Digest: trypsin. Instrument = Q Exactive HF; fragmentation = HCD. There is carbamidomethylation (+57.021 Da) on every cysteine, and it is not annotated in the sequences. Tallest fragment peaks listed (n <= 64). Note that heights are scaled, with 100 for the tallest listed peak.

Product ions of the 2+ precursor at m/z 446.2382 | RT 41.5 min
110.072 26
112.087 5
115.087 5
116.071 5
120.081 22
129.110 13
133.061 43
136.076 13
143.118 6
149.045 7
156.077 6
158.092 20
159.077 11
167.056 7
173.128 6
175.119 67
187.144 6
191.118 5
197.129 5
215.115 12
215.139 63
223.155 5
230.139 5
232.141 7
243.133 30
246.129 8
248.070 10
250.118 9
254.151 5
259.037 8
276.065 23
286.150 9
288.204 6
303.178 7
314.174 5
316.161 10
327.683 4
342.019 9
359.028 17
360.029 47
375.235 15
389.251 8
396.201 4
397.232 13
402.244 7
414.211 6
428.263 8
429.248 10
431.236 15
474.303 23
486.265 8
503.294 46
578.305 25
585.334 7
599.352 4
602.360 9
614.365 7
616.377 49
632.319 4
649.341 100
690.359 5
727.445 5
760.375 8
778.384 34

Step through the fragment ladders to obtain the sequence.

The precursor, m/z 446.2382 with charge state 2+, has neutral mass 890.462 Da.

y series | from C-terminus | start H2O + H+ (19.018):
y1 175.119: +156.101 = R
y2 303.178: +128.059 = Q
y3 431.236: +128.058 = Q
y4 578.305: +147.069 = F
y5 649.341: +71.036 = A
y6 778.384: +129.043 = E
The last y ion falls 113.09 short of MH+, which corresponds to L/I

Here is the b series, read from the N-terminus and starting from a proton (1.007):
b2 243.133: +242.126 = a gap that could be E + L/I, or K + N
b3 314.174: +71.041 = A

The peptide assignment is LEAFQQR, for which the calculated mass is 890.461 Da. The steps do not tell L from I, so the letters chosen there are not shown by the ladders.

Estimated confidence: 99%
What each peak is: 175.119: y1 | 303.178: y2 | 431.236: y3 | 578.305: y4 | 649.341: y5 | 778.384: y6 | 243.133: b2 | 314.174: b3 | 158.092: y1-NH3 | 286.150: y2-NH3 | 414.211: y3-NH3 | 632.319: y5-NH3 | 760.375: y6-H2O | 215.139: a2 | 112.087: Imm-R-NH3 | 120.081: Imm-F